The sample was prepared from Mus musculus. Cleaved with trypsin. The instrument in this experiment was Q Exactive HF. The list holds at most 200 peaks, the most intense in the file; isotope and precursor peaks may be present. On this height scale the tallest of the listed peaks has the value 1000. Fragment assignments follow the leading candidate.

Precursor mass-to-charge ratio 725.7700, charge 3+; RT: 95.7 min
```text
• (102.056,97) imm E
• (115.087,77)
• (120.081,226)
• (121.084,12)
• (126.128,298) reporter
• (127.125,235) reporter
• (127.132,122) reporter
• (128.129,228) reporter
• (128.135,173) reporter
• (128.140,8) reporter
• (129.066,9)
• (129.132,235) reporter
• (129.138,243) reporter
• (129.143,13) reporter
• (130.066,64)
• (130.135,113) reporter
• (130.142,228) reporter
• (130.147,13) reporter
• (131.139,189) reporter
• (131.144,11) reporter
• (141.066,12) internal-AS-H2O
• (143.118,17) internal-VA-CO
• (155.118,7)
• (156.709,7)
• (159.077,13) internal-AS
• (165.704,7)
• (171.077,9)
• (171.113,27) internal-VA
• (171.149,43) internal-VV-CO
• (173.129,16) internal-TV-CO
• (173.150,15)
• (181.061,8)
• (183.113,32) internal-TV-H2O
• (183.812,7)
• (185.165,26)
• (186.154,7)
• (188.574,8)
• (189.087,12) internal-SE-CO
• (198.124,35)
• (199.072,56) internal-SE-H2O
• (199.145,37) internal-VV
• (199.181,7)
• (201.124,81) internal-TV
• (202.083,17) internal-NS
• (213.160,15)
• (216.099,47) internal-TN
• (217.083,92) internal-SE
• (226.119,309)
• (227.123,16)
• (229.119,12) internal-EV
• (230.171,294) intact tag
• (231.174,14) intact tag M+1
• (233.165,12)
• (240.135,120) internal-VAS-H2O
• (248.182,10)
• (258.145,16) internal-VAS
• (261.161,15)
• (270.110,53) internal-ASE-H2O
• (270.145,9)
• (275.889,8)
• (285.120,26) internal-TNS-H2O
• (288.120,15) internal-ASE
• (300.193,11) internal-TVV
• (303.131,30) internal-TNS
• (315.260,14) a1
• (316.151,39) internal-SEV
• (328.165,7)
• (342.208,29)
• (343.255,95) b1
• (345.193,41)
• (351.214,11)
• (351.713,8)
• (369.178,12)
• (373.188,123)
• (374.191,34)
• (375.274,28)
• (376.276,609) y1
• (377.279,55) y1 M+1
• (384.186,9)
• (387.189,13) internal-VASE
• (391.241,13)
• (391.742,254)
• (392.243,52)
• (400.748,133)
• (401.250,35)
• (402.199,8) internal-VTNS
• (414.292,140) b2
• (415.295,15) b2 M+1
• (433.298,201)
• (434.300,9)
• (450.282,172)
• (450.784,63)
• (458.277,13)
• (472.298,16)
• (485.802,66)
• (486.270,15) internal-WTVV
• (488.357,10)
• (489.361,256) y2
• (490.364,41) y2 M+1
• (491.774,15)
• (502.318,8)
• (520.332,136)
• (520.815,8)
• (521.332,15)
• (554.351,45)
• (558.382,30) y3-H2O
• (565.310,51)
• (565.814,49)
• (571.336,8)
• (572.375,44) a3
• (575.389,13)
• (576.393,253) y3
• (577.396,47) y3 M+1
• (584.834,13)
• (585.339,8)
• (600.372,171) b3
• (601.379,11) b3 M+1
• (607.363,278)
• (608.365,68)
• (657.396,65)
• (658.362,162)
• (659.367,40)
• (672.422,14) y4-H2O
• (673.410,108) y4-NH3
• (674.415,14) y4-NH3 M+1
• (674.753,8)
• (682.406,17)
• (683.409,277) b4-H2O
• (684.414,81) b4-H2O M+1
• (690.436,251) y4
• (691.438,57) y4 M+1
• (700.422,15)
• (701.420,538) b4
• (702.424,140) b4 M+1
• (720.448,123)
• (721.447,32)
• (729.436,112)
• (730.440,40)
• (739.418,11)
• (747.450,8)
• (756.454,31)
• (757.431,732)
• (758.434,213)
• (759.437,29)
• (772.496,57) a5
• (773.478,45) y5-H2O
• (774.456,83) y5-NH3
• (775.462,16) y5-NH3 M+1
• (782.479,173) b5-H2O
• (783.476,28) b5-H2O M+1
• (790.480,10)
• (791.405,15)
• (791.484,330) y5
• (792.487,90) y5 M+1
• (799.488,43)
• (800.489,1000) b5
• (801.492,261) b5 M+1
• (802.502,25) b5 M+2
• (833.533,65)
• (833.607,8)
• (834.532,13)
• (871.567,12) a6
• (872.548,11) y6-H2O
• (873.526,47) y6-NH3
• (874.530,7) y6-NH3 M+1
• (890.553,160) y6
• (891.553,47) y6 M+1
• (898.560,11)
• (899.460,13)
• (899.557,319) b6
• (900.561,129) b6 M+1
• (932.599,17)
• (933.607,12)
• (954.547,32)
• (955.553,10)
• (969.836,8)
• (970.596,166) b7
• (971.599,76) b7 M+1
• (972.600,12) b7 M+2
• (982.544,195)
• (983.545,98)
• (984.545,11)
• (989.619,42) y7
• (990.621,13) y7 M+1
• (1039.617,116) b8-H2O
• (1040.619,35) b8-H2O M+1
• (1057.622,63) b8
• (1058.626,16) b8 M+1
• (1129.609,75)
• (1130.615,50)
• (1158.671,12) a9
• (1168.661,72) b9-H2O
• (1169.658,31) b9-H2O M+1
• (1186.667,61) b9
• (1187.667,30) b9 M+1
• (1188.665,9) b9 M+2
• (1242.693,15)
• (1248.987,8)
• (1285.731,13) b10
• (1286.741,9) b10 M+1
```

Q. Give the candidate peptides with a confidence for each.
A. [TMT6plex]-LAWTVVASEVVTNSLK[TMT6plex]
Posterior probability: 99%